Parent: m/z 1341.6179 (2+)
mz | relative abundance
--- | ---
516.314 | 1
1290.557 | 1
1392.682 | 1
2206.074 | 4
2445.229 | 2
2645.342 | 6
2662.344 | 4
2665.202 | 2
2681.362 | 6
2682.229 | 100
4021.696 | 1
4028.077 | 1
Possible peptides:
#1 TMEDPQNLMMVAAEQAQFMANLAK 60%
Marked peaks:
- 516.314: y5
- 1290.557: b11
- 1392.682: y13
- 2206.074: y20
- 2682.229: precursor

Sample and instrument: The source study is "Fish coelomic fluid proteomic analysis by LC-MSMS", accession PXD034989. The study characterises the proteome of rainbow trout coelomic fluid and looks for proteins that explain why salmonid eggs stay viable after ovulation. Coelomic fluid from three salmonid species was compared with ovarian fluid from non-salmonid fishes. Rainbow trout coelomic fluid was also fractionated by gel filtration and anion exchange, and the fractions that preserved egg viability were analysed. Proteins were cut into peptides with trypsin. Instrument used: timsTOF Pro.